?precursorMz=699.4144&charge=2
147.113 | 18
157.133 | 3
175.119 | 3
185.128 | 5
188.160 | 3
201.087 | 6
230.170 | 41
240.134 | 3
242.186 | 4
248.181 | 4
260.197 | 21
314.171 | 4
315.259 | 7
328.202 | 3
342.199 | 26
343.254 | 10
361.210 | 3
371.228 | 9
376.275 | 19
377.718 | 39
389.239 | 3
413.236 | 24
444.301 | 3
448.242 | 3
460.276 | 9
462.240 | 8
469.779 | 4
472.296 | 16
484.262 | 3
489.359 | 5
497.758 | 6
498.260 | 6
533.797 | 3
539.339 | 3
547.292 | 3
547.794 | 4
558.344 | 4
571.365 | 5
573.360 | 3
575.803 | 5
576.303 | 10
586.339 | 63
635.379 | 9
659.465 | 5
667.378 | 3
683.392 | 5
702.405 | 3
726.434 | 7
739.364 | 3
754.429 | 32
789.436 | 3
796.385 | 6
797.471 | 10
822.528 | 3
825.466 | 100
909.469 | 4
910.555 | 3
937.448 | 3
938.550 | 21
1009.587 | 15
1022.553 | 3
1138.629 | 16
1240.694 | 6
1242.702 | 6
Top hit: [TMT6plex]-MNTYGILK[TMT6plex] (prob. 90%)
Mods: a TMT 6/10/11-plex tag on the N-terminus and a TMT 6/10/11-plex tag on K8
Formula: C58[13C]8H110N12[15N]2O16S
Monoisotopic mass: 1396.8154 Da
Share of listed intensity explained: 15%
Order taken from the database: N2-T3
Labelled peaks:
147.113 | 18 [n/a]
157.133 | 3 [n/a]
175.119 | 3 [n/a]
185.128 | 5 [n/a]
188.160 | 3 [n/a]
201.087 | 6 [n/a]
230.170 | 41 [intact tag]
240.134 | 3 [n/a]
242.186 | 4 [n/a]
248.181 | 4 [n/a]
260.197 | 21 [n/a]
314.171 | 4 [n/a]
315.259 | 7 [n/a]
328.202 | 3 [n/a]
342.199 | 26 [n/a]
343.254 | 10 [n/a]
361.210 | 3 [b1]
371.228 | 9 [n/a]
376.275 | 19 [y1]
377.718 | 39 [n/a]
389.239 | 3 [n/a]
413.236 | 24 [n/a]
444.301 | 3 [n/a]
448.242 | 3 [n/a]
460.276 | 9 [n/a]
462.240 | 8 [n/a]
469.779 | 4 [n/a]
472.296 | 16 [n/a]
484.262 | 3 [n/a]
489.359 | 5 [y2]
497.758 | 6 [n/a]
498.260 | 6 [n/a]
533.797 | 3 [n/a]
539.339 | 3 [n/a]
547.292 | 3 [n/a]
547.794 | 4 [n/a]
558.344 | 4 [n/a]
571.365 | 5 [n/a]
573.360 | 3 [n/a]
575.803 | 5 [n/a]
576.303 | 10 [b3]
586.339 | 63 [n/a]
635.379 | 9 [n/a]
659.465 | 5 [y4]
667.378 | 3 [n/a]
683.392 | 5 [n/a]
702.405 | 3 [n/a]
726.434 | 7 [n/a]
739.364 | 3 [b4]
754.429 | 32 [n/a]
789.436 | 3 [n/a]
796.385 | 6 [b5]
797.471 | 10 [n/a]
822.528 | 3 [y5]
825.466 | 100 [n/a]
909.469 | 4 [b6]
910.555 | 3 [n/a]
937.448 | 3 [n/a]
938.550 | 21 [n/a]
1009.587 | 15 [n/a]
1022.553 | 3 [b7]
1138.629 | 16 [n/a]
1240.694 | 6 [n/a]
1242.702 | 6 [n/a]

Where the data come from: Sample organism: Drosophila melanogaster. Experimental condition: run type: fraction series; strain: w1118; material: thorax (skeletal muscle), male; mixed conditions: age 1 week and 8 weeks; fraction: 10. The digestion used trypsin. The spectra come from Orbitrap Fusion, and fragmentation was by HCD.